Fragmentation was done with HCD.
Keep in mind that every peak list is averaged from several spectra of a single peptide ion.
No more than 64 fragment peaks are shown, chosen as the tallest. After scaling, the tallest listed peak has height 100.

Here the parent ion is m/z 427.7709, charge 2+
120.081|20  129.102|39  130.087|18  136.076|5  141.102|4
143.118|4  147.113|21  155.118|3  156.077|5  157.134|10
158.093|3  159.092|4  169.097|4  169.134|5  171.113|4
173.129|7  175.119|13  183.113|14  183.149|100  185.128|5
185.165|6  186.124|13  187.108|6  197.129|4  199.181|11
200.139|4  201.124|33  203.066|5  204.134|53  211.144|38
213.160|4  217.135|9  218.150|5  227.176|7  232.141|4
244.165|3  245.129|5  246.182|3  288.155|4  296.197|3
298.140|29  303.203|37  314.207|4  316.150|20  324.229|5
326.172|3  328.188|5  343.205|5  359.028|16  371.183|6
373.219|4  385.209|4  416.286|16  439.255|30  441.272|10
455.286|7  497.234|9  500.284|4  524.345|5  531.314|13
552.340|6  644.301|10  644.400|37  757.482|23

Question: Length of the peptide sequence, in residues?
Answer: 8 amino acid residues.

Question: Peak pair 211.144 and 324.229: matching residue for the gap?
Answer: For a gap of 113.085, the match is leucine or isoleucine (L/I), with residue mass 113.084.

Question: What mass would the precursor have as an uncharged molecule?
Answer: With 1.00728 as the proton mass, (m/z − 1.00728) × 2 = 853.527 Da.

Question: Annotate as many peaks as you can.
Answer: y1+ +K at 147.113, y2+ +G at 204.134, y3+ +V at 303.203, y4+ +I at 416.286, y5+ +D at 531.314, y6+ +L at 644.400, y7+ +L at 757.482, b2+ +PL at 211.144, b3+ +L at 324.229, b4+ +D at 439.255, b5+ +I at 552.340, y1-H2O+ at 129.102, y1-NH3+ at 130.087, y2-H2O+ at 186.124, y2-NH3+ at 187.108, a2+ at 183.149, a5+ at 524.345, internal-IV-CO at 185.165, internal-LL-CO at 199.181, internal-IV at 213.160, internal-LL at 227.176, internal-DIV at 328.188, internal-DIVG at 385.209, internal-LDIV at 441.272, internal-LLDI at 455.286

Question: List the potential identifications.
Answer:
#1 PLLDIVGK - 99%

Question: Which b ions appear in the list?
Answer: b2, b3, b4 and b5.

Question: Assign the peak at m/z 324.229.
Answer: That peak, m/z 324.229, is b3+: the first 3 residues (PLL), charge 1+.